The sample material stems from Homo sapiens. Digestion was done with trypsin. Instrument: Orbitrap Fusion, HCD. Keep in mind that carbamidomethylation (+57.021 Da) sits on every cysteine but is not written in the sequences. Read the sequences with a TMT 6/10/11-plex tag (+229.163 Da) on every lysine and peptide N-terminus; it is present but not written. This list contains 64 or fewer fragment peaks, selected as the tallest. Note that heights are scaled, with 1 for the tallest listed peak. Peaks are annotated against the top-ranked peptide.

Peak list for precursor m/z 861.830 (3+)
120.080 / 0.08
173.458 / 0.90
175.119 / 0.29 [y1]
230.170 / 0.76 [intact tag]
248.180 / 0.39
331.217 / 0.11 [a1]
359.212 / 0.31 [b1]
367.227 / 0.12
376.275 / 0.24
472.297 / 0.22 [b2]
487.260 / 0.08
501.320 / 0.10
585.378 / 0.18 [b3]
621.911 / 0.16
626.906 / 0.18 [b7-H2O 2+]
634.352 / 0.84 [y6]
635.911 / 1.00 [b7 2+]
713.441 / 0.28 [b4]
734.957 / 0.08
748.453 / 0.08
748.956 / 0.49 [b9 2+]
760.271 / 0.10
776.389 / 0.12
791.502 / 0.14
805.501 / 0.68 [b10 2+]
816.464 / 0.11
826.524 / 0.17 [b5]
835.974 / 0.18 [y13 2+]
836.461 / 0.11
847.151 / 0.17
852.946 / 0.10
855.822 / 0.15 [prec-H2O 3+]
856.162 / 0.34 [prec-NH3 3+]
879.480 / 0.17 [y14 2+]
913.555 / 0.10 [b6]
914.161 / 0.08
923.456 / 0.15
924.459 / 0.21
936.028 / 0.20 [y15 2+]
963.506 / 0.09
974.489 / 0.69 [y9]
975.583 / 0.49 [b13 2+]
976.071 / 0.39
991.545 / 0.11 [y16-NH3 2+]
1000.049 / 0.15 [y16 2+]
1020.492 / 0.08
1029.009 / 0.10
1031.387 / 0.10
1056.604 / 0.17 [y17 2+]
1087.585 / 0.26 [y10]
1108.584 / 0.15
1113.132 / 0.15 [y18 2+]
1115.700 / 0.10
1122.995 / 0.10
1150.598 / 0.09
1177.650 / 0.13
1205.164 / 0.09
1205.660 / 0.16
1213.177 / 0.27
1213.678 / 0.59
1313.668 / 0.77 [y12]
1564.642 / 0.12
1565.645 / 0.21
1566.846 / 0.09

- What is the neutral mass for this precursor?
  2582.468 Da, obtained as 3 × (m/z − 1.00728).

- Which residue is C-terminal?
  That is arginine (R).

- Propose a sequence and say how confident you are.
  ELLQLSKPELPQDGTSTLR - high

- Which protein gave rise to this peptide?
  Proenkephalin-A (PENK, P01210), residues 67 to 85.

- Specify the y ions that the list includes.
  y1, y6, y9, y10, y12, y13, y14, y15, y16, y17 and y18.